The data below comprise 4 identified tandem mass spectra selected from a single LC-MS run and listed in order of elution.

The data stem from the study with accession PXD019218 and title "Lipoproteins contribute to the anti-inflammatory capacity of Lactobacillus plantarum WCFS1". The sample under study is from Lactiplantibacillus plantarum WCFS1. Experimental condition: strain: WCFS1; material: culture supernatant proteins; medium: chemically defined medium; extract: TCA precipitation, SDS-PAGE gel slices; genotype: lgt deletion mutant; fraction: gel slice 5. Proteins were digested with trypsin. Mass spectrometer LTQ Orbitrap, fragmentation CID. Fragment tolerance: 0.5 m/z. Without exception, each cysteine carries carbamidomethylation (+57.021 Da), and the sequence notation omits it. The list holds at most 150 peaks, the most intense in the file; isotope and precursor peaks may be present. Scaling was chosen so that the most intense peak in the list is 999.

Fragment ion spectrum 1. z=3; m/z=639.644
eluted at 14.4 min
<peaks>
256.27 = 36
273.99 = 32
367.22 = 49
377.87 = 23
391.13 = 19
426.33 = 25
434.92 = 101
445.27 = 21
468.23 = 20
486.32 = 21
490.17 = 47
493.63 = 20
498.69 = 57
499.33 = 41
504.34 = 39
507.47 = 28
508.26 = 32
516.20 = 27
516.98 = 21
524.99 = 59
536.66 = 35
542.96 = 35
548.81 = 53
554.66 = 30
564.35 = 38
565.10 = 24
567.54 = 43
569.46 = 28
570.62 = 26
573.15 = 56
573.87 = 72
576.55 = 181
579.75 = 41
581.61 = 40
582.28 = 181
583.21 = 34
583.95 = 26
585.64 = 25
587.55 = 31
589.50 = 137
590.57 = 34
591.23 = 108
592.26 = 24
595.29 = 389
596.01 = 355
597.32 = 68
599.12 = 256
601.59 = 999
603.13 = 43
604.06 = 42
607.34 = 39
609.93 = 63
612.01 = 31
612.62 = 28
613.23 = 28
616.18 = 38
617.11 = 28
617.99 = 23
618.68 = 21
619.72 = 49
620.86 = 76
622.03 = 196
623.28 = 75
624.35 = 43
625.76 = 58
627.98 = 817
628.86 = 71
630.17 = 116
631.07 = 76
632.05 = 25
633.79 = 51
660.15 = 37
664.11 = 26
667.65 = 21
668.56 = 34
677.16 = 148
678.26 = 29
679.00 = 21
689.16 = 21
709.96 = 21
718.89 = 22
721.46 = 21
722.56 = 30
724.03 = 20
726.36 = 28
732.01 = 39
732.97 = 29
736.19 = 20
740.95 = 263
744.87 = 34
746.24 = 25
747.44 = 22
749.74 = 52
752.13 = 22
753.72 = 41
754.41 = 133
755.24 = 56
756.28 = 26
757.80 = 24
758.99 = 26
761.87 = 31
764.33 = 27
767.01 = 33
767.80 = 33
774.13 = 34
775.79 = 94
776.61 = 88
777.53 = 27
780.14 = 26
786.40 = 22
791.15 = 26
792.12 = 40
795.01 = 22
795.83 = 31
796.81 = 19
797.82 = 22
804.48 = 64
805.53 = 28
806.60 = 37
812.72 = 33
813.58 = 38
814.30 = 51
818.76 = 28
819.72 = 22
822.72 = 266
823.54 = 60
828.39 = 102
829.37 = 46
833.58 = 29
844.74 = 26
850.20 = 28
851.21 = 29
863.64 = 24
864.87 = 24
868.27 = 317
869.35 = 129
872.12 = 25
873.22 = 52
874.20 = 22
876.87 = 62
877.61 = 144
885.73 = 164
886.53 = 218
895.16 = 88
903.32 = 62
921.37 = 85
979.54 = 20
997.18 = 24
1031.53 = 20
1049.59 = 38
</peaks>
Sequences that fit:
1) DGTYKLNEKNYSHGYK, firm, 99%
PTMs: none | Matched intensity: 30% | Backbone bonds with an ion: 10 of 15 | Neutral mass: 1915.910 Da
Peaks accounted for: [(367.22, "y3"), (434.92, "y7²⁺"), (582.28, "b10²⁺ or y14³⁺"), (591.23, "y5"), (592.26, "y5 13C"), (601.59, "y15³⁺"), (677.16, "y11²⁺"), (740.95, "y12²⁺"), (754.41, "y6"), (755.24, "y6 13C"), (775.79, "b13²⁺"), (822.72, "y13²⁺"), (868.27, "y7"), (869.35, "y7 13C"), (885.73, "b15²⁺"), (921.37, "b8")]

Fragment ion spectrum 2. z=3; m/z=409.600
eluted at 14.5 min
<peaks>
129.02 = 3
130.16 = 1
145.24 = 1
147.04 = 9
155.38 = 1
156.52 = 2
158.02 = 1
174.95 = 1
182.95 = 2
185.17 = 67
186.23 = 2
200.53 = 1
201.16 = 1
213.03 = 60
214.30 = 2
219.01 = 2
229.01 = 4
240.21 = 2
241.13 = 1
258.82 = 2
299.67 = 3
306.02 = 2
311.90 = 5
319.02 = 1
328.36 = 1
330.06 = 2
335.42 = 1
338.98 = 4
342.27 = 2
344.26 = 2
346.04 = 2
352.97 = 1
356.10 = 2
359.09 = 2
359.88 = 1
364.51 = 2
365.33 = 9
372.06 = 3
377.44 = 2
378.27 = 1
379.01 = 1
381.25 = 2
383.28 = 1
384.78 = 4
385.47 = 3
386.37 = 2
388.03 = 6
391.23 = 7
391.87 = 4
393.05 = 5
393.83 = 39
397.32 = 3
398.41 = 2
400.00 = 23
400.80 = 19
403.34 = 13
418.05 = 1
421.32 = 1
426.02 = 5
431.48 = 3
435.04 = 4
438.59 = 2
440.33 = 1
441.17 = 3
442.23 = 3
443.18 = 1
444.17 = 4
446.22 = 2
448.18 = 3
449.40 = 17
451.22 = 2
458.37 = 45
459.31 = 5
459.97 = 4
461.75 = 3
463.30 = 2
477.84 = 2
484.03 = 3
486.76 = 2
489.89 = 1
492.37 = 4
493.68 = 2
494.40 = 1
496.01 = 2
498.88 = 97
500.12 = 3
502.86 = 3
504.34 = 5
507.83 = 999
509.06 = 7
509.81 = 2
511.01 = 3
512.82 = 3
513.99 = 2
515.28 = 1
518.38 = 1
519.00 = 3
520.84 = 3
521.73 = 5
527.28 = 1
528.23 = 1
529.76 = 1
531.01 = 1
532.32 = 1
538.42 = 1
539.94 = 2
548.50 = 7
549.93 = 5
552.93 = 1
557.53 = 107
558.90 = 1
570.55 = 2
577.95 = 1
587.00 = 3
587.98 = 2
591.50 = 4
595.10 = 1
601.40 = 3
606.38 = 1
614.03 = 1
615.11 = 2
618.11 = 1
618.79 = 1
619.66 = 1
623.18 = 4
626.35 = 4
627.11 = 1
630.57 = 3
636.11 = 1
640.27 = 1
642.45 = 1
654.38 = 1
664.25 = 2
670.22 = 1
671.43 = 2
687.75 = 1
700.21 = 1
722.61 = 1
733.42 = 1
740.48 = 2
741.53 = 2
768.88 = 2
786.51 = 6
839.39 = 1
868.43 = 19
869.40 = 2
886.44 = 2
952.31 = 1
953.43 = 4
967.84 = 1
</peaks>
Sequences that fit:
1) IVVEGVNKIKK, good, 90%
PTMs: none | Matched intensity: 77% | Backbone bonds with an ion: 4 of 10 | Neutral mass: 1225.778 Da
Peaks accounted for: [(185.17, "a2"), (213.03, "b2"), (393.83, "y7²⁺"), (458.37, "y8²⁺"), (498.88, "y9-H2O²⁺"), (507.83, "y9²⁺"), (557.53, "y10²⁺")]

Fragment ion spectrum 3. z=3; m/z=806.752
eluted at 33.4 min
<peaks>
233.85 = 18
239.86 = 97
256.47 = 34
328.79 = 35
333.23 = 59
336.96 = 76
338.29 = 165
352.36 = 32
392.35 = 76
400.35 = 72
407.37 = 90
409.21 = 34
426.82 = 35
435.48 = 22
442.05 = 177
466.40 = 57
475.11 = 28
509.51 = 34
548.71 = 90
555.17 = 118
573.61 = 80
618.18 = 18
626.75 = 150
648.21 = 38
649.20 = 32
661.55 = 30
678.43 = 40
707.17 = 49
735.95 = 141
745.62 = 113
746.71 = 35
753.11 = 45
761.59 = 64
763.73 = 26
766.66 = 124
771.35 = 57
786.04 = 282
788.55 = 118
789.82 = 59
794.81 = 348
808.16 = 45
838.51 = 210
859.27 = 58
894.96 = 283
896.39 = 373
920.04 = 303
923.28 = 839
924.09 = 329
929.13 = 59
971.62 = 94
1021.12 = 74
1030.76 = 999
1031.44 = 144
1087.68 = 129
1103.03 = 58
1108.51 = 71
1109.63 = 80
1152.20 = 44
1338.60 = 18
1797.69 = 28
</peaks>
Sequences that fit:
1) SGTLTIGLEGTFQPYSYRKDGK, good, 90%
PTMs: none | Matched intensity: 37% | Backbone bonds with an ion: 6 of 21 | Neutral mass: 2417.234 Da
Peaks accounted for: [(573.61, "b6"), (745.62, "y12²⁺"), (766.66, "y6"), (838.51, "y14²⁺"), (894.96, "y15²⁺"), (923.28, "y16²⁺"), (1030.76, "b11 or y18²⁺"), (1108.51, "b20²⁺")]

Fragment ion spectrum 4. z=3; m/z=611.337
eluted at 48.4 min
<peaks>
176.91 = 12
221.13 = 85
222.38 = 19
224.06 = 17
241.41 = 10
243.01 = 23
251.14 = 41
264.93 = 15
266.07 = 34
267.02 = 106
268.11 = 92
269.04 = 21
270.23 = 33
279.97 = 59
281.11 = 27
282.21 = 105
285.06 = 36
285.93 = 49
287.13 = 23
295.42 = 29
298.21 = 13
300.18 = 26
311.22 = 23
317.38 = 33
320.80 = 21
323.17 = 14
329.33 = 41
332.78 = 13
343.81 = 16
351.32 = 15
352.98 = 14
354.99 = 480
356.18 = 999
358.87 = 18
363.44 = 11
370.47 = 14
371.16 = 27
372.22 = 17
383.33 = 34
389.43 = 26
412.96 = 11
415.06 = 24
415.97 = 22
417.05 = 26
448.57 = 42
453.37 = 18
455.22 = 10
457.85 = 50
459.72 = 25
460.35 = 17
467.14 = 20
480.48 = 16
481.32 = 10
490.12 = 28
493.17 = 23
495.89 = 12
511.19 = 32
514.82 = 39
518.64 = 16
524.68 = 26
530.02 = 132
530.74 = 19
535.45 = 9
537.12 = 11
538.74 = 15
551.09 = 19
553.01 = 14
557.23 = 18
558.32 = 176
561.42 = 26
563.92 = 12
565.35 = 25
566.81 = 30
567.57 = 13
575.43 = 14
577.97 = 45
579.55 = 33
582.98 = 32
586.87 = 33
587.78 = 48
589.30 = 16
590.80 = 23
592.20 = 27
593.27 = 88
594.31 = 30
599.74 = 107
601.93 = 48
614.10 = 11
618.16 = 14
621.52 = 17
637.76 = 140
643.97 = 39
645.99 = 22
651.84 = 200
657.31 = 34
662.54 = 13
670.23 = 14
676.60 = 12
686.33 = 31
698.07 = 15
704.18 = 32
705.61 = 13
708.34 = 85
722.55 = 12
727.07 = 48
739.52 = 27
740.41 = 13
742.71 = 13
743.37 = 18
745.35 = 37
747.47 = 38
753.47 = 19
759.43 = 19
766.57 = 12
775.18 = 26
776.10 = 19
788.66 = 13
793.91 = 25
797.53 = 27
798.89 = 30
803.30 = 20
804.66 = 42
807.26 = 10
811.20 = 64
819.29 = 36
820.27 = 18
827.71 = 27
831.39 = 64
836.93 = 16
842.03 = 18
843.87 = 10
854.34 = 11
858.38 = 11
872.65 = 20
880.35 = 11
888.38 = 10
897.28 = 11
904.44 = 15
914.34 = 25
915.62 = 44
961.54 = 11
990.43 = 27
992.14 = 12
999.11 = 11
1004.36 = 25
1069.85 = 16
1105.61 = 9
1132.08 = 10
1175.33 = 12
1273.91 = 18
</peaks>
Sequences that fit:
1) AVFVISPQWFVPQGTR, good, 90%
PTMs: none | Matched intensity: 13% | Backbone bonds with an ion: 5 of 15 | Neutral mass: 1830.989 Da
Peaks accounted for: [(558.32, "y5"), (599.74, "y10-H2O²⁺ or y10-NH3²⁺"), (637.76, "b11²⁺"), (651.84, "y11²⁺"), (657.31, "y6"), (708.34, "y12²⁺"), (990.43, "y8")]